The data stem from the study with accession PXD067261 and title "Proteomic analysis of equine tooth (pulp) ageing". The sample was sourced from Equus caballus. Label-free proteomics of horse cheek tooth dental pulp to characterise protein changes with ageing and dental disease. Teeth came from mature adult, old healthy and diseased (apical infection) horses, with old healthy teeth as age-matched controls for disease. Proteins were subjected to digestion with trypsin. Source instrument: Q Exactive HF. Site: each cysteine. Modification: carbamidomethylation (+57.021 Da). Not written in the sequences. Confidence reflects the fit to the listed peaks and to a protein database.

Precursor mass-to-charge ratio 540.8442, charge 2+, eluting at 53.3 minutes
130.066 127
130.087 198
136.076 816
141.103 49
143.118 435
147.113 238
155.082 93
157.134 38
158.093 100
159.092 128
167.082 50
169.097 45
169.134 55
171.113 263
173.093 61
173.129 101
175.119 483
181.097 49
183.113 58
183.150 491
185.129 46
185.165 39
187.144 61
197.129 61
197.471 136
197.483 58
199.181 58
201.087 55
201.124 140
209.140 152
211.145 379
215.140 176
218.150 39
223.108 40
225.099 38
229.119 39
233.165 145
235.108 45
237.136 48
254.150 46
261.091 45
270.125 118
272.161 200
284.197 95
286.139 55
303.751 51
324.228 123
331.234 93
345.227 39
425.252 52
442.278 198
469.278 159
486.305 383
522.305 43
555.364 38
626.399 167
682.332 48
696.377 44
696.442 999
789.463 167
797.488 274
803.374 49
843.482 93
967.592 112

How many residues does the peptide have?
10 residues.

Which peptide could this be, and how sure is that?
LGITPLPLTR (99%)

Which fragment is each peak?
y1 = 175.119 | y4 = 486.305 | y6 = 696.442 | y7 = 797.488 | y9 = 967.592 | b2 = 171.113 | b3 = 284.197 | y1-17 = 158.093 | y4-17 = 469.278 | a2 = 143.118 | int(GIT-18) = 254.150 | int(GIT) = 272.161 | int(LPL) = 324.228